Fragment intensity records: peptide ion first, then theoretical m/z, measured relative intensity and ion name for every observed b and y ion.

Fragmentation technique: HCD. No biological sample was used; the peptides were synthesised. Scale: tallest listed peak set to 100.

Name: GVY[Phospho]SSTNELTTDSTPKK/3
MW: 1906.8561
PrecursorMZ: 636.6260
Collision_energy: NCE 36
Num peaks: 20
147.11 17 y1
157.10 20 b2
275.21 11 y2
338.19 4 y6^2
372.26 90 y3
400.13 37 b3
473.31 9 y4
487.16 17 b4
560.34 30 y5
574.19 3 b5
675.24 7 b6
675.37 34 y6
776.41 59 y7
789.28 12 b7
876.39 8 y15^2
877.46 100 y8
918.32 28 b8
990.55 26 y9
1119.59 8 y10
1233.63 3 y11

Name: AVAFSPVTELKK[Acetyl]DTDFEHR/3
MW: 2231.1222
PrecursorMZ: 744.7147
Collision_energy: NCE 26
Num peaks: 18
171.11 24 b2
175.12 2 y1
242.15 14 b3
312.18 2 y2
476.25 1 b5
588.29 6 y4
609.30 7 y9^2
665.84 1 y10^2
780.89 9 y12^2
804.36 4 y6
830.42 2 y13^2
878.95 62 y14^2
919.39 2 y7
922.46 48 y15^2
996.00 39 y16^2
1031.52 100 y17^2
1089.50 6 y8
1217.59 4 y9

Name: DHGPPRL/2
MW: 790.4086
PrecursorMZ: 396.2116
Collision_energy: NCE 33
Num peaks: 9
132.10 5 y1
253.09 68 b2
288.20 3 y2
310.11 10 b3
330.66 9 b6^2
338.70 16 y6^2
385.26 5 y3
482.31 32 y4
539.33 100 y5

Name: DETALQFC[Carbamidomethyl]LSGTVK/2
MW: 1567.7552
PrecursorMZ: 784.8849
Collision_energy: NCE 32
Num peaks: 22
147.11 11 y1
245.08 64 b2
246.18 8 y2
346.12 42 b3
347.23 7 y3
382.70 1 y7^2
404.25 20 y4
417.16 37 b4
456.24 1 y8^2
491.28 37 y5
520.27 3 y9^2
530.25 14 b5
576.81 4 y10^2
604.37 19 y6
658.30 3 b6
764.40 47 y7
805.37 2 b7
911.47 100 y8
1039.52 77 y9
1152.61 50 y10
1223.65 20 y11
1324.69 7 y12

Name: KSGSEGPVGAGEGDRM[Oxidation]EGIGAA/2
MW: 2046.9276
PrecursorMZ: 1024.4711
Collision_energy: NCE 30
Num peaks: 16
489.23 83 b5
546.25 50 b6
742.37 100 b8
799.39 33 b9
820.40 50 y8
830.87 50 b17^2
859.38 33 b18^2
870.43 67 b10
915.92 100 b19^2
944.43 33 b20^2
960.42 17 y21^2
979.95 83 b21^2
1056.50 33 b12
1178.51 33 y12
1228.54 33 b14
1306.57 50 y14

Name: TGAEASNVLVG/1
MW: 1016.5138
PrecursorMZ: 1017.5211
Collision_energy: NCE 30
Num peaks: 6
230.11 14 b3
359.16 27 b4
430.19 28 b5
631.27 26 b7
730.34 100 b8
843.42 29 b9

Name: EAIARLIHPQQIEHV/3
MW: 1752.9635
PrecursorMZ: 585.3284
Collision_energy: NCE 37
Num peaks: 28
118.09 6 y1
201.09 14 b2
255.15 70 y2
314.17 3 b3
327.70 2 b6^2
384.19 16 y3
425.72 45 y7^2
452.77 18 b8^2
494.25 3 y8^2
497.27 9 y4
501.30 5 b9^2
541.31 19 b5
565.33 35 b10^2
625.33 14 y5
629.36 63 b11^2
654.39 22 b6
685.39 1 y11^2
685.90 19 b12^2
720.91 2 y12^2
750.42 28 b13^2
753.39 9 y6
767.48 58 b7
777.45 2 y13^2
818.95 1 b14^2
850.44 21 y7
904.54 100 b8
987.50 2 y8
1129.65 2 b10

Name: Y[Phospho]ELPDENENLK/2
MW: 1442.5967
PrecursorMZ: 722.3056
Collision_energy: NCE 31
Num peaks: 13
147.11 3 y1
260.20 2 y2
373.08 75 b2
374.24 3 y3
479.73 31 y8^2
486.16 5 b3
503.28 2 y4
536.27 11 y9^2
617.33 5 y5
746.37 10 y6
861.39 10 y7
958.45 100 y8
1071.53 10 y9

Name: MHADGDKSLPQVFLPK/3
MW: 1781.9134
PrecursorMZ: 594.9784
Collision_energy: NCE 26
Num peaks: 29
147.11 6 y1
244.17 38 y2
269.11 67 b2
340.14 10 b3
357.25 2 y3
378.16 2 b7^2
414.75 55 y7^2
421.68 6 b8^2
455.17 2 b4
471.29 4 y8^2
478.22 30 b9^2
504.32 6 y4
578.86 4 y10^2
603.39 7 y5
627.22 12 b6
640.31 11 b12^2
664.88 11 y12^2
713.84 15 b13^2
722.40 18 y13^2
731.45 5 y6
755.31 8 b7
757.91 100 y14^2
770.38 11 b14^2
826.44 21 y15^2
828.50 70 y7
842.35 4 b8
941.58 4 y8
955.43 11 b9
1028.61 9 y9

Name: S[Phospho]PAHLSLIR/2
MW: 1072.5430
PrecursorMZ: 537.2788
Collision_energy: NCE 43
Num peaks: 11
175.12 100 y1
265.06 5 b2
288.20 18 y2
336.10 3 b3
369.73 22 y6^2
401.29 9 y3
405.25 2 y7^2
488.32 65 y4
601.40 66 y5
738.46 45 y6
809.50 9 y7